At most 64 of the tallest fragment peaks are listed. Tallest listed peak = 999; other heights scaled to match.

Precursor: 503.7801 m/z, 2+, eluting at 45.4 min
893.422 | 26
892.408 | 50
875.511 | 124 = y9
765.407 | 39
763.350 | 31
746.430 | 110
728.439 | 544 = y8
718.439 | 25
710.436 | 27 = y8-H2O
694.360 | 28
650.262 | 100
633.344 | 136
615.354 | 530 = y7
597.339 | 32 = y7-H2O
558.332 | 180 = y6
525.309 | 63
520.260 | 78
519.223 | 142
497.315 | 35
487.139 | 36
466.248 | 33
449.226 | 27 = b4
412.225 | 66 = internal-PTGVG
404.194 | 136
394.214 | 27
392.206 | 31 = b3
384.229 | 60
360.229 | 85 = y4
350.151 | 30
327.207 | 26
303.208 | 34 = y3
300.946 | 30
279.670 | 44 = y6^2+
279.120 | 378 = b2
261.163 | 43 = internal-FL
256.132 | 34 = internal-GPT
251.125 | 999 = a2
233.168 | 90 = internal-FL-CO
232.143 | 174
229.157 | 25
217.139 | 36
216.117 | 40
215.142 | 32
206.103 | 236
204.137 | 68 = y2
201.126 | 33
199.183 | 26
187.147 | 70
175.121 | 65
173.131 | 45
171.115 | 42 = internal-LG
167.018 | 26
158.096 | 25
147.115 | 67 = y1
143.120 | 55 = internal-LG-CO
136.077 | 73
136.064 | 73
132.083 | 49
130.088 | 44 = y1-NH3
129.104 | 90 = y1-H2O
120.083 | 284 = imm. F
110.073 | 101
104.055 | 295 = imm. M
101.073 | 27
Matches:
1. MFLGPTGVGK [99%]
Theoretical neutral mass: 1005.5317 Da
Precursor mass error: +13.8 ppm
Intensity explained: 64%
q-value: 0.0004
Measured neutral mass: 1005.546 Da
Specificity: one end was not made by the enzyme

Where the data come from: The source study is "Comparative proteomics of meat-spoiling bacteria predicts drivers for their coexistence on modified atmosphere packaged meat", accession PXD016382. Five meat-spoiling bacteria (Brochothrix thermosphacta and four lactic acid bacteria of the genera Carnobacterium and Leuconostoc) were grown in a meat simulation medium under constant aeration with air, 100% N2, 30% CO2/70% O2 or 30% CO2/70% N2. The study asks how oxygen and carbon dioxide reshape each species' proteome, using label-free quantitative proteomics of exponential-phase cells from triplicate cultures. Sample conditions: material: bacterial cells; medium: meat simulation medium; time: exponential growth phase. Cleavage enzyme: trypsin. Instrument used: Q Exactive HF-X. Fragmentation used: HCD.